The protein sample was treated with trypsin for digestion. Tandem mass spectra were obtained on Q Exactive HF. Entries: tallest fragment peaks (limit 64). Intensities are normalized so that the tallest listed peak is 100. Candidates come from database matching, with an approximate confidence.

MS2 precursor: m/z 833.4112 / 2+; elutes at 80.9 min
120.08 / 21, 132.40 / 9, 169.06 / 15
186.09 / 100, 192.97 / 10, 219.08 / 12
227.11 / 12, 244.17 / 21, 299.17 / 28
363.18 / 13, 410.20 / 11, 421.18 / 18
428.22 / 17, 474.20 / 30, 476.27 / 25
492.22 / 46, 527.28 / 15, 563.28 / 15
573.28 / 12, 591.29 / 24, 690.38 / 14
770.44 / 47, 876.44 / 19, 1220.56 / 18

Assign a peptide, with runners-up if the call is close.
ANLFTGWADVDLSEK
Posterior probability: 99%

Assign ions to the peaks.
* 363.18 = y3 +SEK
* 476.27 = y4 +L
* 591.29 = y5 +D
* 690.38 = y6 +V
* 876.44 = y8 +AD
* 1220.56 = y11 +TGW
* 186.09 = b2 +AN
* 299.17 = b3 +L
* 573.28 = y5-H2O
* 169.06 = b2-NH3
* 120.08 = imm F

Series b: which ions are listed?
b2 and b3.

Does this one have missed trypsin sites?
It has none.

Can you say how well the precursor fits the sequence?
Theoretical m/z 833.4096; mass error +1.9 ppm.